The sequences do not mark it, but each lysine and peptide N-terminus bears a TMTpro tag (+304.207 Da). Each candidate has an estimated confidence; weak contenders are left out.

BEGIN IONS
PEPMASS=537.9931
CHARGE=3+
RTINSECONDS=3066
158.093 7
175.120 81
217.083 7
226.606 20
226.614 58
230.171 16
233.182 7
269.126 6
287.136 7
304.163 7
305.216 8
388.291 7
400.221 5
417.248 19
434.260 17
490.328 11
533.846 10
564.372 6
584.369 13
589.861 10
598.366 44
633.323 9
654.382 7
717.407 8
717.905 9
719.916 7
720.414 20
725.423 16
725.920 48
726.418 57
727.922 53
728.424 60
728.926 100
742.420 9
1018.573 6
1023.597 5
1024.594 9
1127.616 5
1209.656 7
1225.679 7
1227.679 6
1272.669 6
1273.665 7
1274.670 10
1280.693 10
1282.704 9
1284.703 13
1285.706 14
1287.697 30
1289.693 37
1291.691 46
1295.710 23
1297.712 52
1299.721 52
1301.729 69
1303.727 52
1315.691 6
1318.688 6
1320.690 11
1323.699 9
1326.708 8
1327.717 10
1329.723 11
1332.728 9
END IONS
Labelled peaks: y1 (175.12), y2 (304.16), y3 (417.25), y5 (633.32), y7++ (589.86), b1 (434.26), b3++ (490.33), b4++ (533.85), b5++ (598.37), y1-NH3 (158.09), y2-NH3 (287.14), y3-NH3 (400.22), intact tag (305.22)
ID: ELKSEIER
Match confidence: confident, 99%
Alternative assignments: none
Modifications: only the fixed ones; Precursor error: +5.3 ppm; Matched intensity: 18%; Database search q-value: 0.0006; Protein: Leucine zipper protein 1 (Luzp1, Q8R4U7); Organism: Mus musculus; Measured neutral mass: 1610.957 Da

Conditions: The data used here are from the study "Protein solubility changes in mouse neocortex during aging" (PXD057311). The biological source of the sample is Mus musculus. Conditions of this sample: run type: fraction series; material: neocortex; fraction: basic pH fraction 64. The digestion used trypsin. Instrument: Orbitrap Exploris 480 (fragmentation by HCD).